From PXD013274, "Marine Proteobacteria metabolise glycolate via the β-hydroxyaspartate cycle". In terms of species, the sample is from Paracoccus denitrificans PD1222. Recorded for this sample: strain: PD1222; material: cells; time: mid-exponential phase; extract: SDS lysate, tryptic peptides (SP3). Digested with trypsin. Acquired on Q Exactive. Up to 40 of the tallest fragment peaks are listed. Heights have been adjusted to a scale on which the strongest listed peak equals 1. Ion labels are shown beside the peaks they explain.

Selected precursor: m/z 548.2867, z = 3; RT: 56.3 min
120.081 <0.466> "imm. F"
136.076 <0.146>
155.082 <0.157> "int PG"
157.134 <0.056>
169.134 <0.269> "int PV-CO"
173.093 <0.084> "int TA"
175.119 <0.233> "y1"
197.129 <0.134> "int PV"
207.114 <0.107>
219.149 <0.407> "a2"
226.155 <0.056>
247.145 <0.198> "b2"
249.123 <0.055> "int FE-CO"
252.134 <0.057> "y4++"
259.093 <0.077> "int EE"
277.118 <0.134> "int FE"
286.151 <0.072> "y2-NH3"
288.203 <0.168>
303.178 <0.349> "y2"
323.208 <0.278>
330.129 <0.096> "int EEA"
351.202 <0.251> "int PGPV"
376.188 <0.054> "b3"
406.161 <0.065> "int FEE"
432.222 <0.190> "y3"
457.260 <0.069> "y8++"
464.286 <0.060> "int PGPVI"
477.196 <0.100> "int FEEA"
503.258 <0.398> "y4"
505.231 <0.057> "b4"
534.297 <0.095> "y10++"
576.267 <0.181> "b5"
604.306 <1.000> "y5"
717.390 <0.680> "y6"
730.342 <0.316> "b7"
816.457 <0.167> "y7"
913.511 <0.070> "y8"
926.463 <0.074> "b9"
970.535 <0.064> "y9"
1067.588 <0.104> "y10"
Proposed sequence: VFEEAPGPVITAEQR - 99%
PTMs: none
Elemental formula: C73H115N19O24
Theoretical neutral mass: 1641.8362 Da
Intensity explained: 89%
Cleavages seen: 13 of 14
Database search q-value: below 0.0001
Observed mass: 1641.838 Da